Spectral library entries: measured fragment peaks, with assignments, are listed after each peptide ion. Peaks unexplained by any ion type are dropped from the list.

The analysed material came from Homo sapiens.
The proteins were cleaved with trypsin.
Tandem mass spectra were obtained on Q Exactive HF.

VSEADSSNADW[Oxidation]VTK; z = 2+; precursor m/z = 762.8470
{129.102, 59} [y1-H2O]
{130.086, 29} [y1-NH3]
{147.113, 46} [y1]
{159.113, 37} [a2]
{169.097, 40} [b2-H2O]
{187.070, 13} [internal AD]
{187.108, 51} [b2]
{189.087, 24} [internal SE-CO]
{199.072, 29} [internal SE-H2O]
{217.082, 44} [internal SE]
{248.160, 36} [y2]
{288.118, 27} [internal SEA]
{298.138, 100} [b3-H2O]
{316.151, 25} [b3]
{347.228, 17} [y3]
{387.182, 25} [b4]
{403.145, 27} [internal SEAD]
{531.294, 69} [y4-H2O]
{549.301, 18} [y4]
{664.330, 29} [y5]
{849.402, 27} [y7]
{850.401, 28} [y7 iso1]
{936.445, 61} [y8]
{1023.463, 40} [y9]
{1138.501, 78} [y10]
{1209.539, 52} [y11]
Match confidence: good

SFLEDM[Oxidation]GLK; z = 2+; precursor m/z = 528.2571
{84.044, 3} [imm E-H2O]
{84.081, 11} [imm K-NH3]
{86.097, 37} [imm L/I]
{102.055, 2} [imm E]
{104.053, 3} [imm M]
{120.081, 26} [imm F]
{129.102, 9} [y1-H2O]
{130.086, 5} [y1-NH3]
{147.113, 9} [y1]
{207.113, 100} [a2]
{215.139, 5} [internal LE-CO]
{225.123, 1} [internal LE-H2O]
{235.108, 24} [b2]
{243.133, 3} [internal LE]
{260.196, 2} [y2]
{317.218, 3} [y3]
{348.191, 3} [b3]
{400.253, 4} [y4-CH4SO]
{464.253, 4} [y4]
{515.281, 4} [y5-CH4SO]
{579.277, 5} [y5]
{690.314, 2} [y6-H2O]
{708.320, 14} [y6]
{757.409, 18} [y7-CH4SO]
{821.406, 18} [y7]
Match confidence: firm